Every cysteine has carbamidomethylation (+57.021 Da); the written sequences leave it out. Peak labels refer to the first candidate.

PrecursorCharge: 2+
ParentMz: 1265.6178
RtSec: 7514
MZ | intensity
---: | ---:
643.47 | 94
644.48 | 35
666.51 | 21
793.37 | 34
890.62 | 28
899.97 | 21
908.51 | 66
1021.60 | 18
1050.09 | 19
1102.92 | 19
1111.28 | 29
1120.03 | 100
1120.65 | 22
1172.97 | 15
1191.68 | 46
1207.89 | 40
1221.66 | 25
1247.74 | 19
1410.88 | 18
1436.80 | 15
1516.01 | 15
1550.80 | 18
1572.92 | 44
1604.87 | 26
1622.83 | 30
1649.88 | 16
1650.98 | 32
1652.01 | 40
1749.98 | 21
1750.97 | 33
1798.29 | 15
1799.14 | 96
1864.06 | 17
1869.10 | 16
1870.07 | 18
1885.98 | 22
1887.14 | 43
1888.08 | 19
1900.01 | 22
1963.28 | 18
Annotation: y_7 = 793.37; y_17++ = 899.97; y_8 = 908.51; y_9 = 1021.60; y_21-H2O++ = 1111.28; y_21++ = 1120.03; y_11 = 1191.68; y_14 = 1516.01; y_15 = 1572.92; b_15-H2O = 1604.87; b_15 = 1622.83; y_17 = 1799.14; y_18 = 1900.01
Sequences that fit:
- MCPIETPEGPNIGLIN[Deamidated]SLSPYAR [strong]
PTMs: deamidation on N16 | Error: -1.3 ppm | Explained intensity: 44% | Bond coverage: 9 of 22 | From protein: DNA-directed RNA polymerase (rpoB, A0A222UB40) | Protein's organism: Staphylococcus aureus | Order not shown by the fragments: M1-C2, P3-E5, P7-E8, P10-I12, G13-L14, S17-R23

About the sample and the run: Organism: Staphylococcus aureus subsp. aureus str. Newman. The protease here was trypsin. Ion dissociation was performed by CID. Fragment m/z values are accurate only to about 0.5.